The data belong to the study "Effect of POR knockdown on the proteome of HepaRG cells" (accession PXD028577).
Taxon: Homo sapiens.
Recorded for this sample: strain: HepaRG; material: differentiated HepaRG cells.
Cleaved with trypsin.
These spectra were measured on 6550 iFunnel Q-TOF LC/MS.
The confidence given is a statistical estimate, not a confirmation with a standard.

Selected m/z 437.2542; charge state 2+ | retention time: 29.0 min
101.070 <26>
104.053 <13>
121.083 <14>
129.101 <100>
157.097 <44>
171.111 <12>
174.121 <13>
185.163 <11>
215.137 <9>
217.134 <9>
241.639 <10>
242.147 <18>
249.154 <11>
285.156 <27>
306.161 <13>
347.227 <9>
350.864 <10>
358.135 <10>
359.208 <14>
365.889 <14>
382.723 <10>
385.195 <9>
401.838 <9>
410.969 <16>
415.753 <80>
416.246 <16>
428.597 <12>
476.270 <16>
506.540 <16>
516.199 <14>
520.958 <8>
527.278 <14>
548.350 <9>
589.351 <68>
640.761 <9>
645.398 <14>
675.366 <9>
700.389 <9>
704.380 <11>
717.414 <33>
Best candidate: (carb)-LQLELSK - 90%
Mods: carbamylation on the N-terminus; Mass error: -3.3 ppm; Bond coverage: 4 of 6; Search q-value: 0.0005; Order taken from the database: L5-K7
Matched peaks:
129.101 a1
589.351 y5
157.097 b1
717.414 y6
285.156 b2
101.070 immonium Q
242.147 int(QL)
476.270 y4
359.208 y6^2+
527.278 b4
347.227 y3
700.389 y6-NH3